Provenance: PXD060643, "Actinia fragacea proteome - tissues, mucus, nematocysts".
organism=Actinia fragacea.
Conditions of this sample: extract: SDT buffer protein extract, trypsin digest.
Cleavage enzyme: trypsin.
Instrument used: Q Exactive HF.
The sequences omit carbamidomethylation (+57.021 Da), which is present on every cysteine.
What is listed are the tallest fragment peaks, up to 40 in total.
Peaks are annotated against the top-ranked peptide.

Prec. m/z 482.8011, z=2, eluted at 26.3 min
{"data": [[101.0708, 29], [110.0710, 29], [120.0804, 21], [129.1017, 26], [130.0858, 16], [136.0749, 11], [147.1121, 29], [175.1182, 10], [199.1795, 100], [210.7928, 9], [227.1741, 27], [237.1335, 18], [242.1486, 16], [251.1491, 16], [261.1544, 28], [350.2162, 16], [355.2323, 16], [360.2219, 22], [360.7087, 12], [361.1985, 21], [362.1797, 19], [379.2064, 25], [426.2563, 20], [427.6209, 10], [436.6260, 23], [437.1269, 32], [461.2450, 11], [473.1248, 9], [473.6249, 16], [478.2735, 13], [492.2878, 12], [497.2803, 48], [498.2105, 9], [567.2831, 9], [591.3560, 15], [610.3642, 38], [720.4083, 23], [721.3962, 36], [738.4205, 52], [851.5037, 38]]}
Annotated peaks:
m/z 147.1121: y1
m/z 261.1544: y2
m/z 360.2219: y3
m/z 497.2803: y4
m/z 610.3642: y5
m/z 738.4205: y6
m/z 851.5037: y7
m/z 426.2563: y7^2
m/z 227.1741: b2
m/z 355.2323: b3
m/z 129.1017: y1-18
m/z 130.0858: y1-17
m/z 721.3962: y6-17
m/z 361.1985: y6-17^2
m/z 199.1795: a2
m/z 237.1335: internal-HV
m/z 242.1486: internal-LQ
m/z 251.1491: internal-IH
m/z 350.2162: internal-IHV
m/z 379.2064: internal-QIH
m/z 478.2735: internal-QIHV
m/z 492.2878: internal-LQIH
m/z 101.0708: imm(Q)
m/z 110.0710: imm(H)
Likeliest peptide: ILQIHVNK
Chance of being right: 99%
Lower-ranked matches: n/a
Mods: none; Calculated monoisotopic mass: 963.5866 Da; From protein: DELTA-actitoxin-Afr1c (A0A515MEN7); Neutral mass: 963.588 Da